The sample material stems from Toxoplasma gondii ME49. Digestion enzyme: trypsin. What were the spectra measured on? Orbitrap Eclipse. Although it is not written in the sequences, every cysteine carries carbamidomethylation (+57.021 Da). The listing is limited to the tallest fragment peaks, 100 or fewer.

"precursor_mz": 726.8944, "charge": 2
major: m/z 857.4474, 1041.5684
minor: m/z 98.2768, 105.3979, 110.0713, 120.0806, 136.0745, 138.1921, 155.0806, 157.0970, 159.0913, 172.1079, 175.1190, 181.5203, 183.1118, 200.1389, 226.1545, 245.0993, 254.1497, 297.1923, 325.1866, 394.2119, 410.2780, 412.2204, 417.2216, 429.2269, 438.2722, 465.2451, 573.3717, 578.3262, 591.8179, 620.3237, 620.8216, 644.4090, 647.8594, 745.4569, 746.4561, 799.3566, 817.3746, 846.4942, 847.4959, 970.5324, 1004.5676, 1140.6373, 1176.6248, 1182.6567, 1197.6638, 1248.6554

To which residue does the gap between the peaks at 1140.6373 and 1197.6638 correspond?
The gap amounts to 57.0265; the matching residue is glycine (G) at residue mass 57.0215.

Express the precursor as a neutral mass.
1451.774 Da, i.e. (m/z − 1.00728) × 2.

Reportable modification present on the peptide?
No, none.

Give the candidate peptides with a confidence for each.
1. GTPGVALPTLEGAGGR: 99%

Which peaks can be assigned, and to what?
155.0806: int. PG
157.0970: int. GV
175.1190: y1
254.1497: int. PGV
325.1866: int. PGVA
394.2119: b5-18
412.2204: b5
417.2216: y5
429.2269: y9(2+)
438.2722: int. PGVAL
465.2451: b6-18
578.3262: b7-18
647.8594: y14(2+)
857.4474: y9
970.5324: y10
1041.5684: y11
1140.6373: y12
1197.6638: y13
Looks chimeric with: QVASTTNDIAGDGTTTATLLAR (3+, m/z 726.37): y5 573.3717, y6 644.4090, y7 745.4569, b8 817.3746, y10 1004.5676, y12 1176.6248